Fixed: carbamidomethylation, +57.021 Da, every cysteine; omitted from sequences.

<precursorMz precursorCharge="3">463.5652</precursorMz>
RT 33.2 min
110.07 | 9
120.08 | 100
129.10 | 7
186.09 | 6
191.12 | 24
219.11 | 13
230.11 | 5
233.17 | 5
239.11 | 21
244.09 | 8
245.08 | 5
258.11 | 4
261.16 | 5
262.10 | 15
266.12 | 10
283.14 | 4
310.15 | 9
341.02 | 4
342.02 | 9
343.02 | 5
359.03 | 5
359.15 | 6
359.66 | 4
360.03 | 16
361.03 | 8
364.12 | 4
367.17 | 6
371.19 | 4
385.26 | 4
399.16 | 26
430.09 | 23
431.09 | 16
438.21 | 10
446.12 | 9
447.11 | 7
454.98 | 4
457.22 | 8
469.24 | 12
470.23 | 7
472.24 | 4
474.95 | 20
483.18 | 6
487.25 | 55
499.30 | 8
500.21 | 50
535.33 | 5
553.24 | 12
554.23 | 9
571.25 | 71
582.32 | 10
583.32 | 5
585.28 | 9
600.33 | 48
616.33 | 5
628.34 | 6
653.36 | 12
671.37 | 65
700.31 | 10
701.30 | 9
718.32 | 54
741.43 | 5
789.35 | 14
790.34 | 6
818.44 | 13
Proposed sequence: KTQELAFATHQD, 0.99
Modifications: none
Theoretical neutral mass: 1387.6732 Da
Explained intensity: 76%
Protein: Dedicator of cytokinesis protein 7 (DOCK7, Q96N67)
Taxon: Homo sapiens
Stretches of unproven order: K1-E4, Q11-D12
Marked peaks: 110.07 is Imm-H, 120.08 is Imm-F, 191.12 is AF-CO internal, 219.11 is AF internal, 230.11 is TQ internal, 239.11 is TH internal, 244.09 is y2-H2O, 245.08 is y2-NH3, 258.11 is QE internal, 262.10 is y2, 266.12 is HQ internal, 310.15 is ATH internal, 359.15 is TQE internal, 359.66 is y6(2+), 367.17 is THQ internal, 371.19 is QEL internal, 399.16 is y3, 438.21 is ATHQ internal, 457.22 is FATH internal, 469.24 is b4-H2O, 472.24 is TQEL internal, 483.18 is y4-NH3, 487.25 is b4, 500.21 is y4, 553.24 is y5-H2O, 554.23 is y5-NH3, 571.25 is y5, 582.32 is b5-H2O, 600.33 is b5, 653.36 is b6-H2O, 671.37 is b6, 700.31 is y6-H2O, 718.32 is y6, 789.35 is y7, 818.44 is b7

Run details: Species: Homo sapiens. Fragment ions were generated by HCD.